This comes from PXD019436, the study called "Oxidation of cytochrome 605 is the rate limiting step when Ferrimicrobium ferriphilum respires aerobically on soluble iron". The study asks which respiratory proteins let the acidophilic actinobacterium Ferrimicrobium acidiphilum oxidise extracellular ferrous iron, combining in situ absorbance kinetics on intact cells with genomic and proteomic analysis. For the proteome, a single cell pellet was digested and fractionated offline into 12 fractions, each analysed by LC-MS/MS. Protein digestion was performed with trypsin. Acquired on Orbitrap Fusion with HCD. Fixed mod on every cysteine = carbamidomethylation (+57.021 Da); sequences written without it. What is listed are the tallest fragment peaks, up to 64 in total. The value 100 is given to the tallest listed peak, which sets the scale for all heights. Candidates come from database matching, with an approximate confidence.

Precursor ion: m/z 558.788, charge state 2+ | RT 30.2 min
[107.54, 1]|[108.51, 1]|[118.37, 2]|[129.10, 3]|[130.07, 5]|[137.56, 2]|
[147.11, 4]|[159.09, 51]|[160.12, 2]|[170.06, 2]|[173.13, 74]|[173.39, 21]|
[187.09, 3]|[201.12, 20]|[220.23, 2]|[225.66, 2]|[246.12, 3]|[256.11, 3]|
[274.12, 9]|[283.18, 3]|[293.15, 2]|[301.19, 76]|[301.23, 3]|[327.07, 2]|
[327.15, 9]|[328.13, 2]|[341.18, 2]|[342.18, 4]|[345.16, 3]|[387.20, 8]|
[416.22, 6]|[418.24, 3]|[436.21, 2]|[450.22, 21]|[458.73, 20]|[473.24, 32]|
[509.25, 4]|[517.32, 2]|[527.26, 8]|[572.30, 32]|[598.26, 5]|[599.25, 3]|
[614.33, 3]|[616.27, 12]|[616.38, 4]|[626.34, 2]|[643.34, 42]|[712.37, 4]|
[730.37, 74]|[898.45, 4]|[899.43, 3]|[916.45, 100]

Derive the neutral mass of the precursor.
Multiplying (m/z − 1.00728) by 2 gives a neutral mass of 1115.561 Da.

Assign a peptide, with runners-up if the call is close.
SIWSAVGDPGK (prob. 0.99)

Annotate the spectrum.
mz,ion
147.11,y1
301.19,y3
416.22,y4
473.24,y5
572.30,y6
643.34,y7
730.37,y8
916.45,y9
458.73,y9^2
201.12,b2
387.20,b3
129.10,y1-H2O
283.18,y3-H2O
712.37,y8-H2O
898.45,y9-H2O
899.43,y9-NH3
450.22,y9-NH3^2
527.26,b5-H2O
173.13,a2
246.12,int. WS-CO
256.11,int. WS-H2O
274.12,int. WS
327.15,int. WSA-H2O
345.16,int. WSA
159.09,immonium W

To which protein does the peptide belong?
Nickel-binding periplasmic protein (nikA, A0A0D8FT76), residues 187 to 197.